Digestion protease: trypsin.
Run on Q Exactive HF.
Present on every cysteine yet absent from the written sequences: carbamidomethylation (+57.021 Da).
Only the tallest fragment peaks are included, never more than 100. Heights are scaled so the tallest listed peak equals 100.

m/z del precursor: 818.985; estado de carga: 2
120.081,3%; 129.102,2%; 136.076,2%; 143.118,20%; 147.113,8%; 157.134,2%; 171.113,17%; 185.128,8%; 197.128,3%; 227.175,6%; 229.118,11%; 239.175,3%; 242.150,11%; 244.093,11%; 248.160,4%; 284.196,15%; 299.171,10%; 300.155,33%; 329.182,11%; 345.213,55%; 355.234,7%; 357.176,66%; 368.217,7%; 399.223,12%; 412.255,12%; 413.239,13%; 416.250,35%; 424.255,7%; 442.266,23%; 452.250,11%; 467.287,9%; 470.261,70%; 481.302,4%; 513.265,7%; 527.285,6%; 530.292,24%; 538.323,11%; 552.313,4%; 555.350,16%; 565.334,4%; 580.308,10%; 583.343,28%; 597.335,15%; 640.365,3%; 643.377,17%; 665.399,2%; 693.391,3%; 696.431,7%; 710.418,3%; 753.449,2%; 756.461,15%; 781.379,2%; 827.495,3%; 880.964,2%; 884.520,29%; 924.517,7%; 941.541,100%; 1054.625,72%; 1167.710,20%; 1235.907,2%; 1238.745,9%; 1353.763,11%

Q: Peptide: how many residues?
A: Residue count: 17.

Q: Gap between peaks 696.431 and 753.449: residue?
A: The separation is 57.018, consistent with glycine (G) at residue mass 57.021.

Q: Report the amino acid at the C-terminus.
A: Lysine (K)

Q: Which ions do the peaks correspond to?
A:
  129.10 y1-18
  143.12 a2
  147.11 y1
  157.13 internal AI-28
  171.11 b2
  185.13 internal AI
  227.18 internal II
  229.12 internal ID
  242.15 internal GAI
  248.16 y2
  284.20 b3
  299.17 internal LNA
  300.16 internal IDA
  345.21 y3
  355.23 internal AILG
  399.22 b4
  412.26 internal AILN
  413.24 internal IIDA
  416.25 y4
  442.27 a5
  452.25 b5-18
  470.26 b5
  513.27 y5-17
  530.29 y5
  555.35 a6
  565.33 b6-18
  583.34 b6
  643.38 y6
  696.43 b7
  753.45 b8
  756.46 y7
  827.50 y8
  884.52 y9
  924.52 y10-17
  941.54 y10
  1054.63 y11
  1167.71 y12
  1238.75 y13
  1353.76 y14

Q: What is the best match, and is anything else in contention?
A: GIIDAILGGAILNAPTK
Probability correct: 99%

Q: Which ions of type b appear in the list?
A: b2, b3, b4, b5, b6, b7 and b8.

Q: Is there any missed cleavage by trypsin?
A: There are none.